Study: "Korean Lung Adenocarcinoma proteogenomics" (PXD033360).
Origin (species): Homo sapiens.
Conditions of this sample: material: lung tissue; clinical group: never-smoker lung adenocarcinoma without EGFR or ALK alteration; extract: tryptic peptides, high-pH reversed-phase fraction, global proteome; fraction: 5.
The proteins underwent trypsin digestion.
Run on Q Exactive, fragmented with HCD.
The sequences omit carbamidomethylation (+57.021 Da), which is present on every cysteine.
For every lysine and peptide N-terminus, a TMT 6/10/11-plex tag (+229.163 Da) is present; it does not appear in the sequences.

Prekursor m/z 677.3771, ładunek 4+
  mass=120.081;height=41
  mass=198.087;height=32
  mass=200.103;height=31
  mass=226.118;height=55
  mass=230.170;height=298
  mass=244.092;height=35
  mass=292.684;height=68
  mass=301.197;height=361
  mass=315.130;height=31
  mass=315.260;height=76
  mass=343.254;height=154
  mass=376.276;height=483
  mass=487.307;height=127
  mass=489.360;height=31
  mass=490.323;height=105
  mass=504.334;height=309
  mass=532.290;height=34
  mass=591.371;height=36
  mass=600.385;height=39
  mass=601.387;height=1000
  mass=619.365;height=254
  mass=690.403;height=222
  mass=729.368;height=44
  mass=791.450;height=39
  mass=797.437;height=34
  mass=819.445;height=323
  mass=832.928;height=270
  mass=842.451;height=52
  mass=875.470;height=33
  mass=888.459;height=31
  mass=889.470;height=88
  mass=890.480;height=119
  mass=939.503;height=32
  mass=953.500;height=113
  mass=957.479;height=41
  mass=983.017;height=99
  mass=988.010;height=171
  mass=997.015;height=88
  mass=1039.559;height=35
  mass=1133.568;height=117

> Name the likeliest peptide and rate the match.
LFEAEAQDLFRDIQSLPQK
Estimated probability: 99%

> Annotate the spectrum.
y1 376.276, y2 504.334, y3 601.387, y3^2 301.197, b1 343.254, b2 490.323, b3 619.365, b4 690.403, b5 819.445, b6 890.480, b8 1133.568, b12^2 832.928, b13^2 889.470, b14^2 953.500, b15^2 997.015, y2-17 487.307, y3-17^2 292.684, b15-18^2 988.010, a1 315.260, a3 591.371, a5 791.450, int AQ 200.103, int PQ 226.118, int QD 244.092, int AQD 315.130, int DLFR 532.290, imm. F 120.081, tag ion 230.170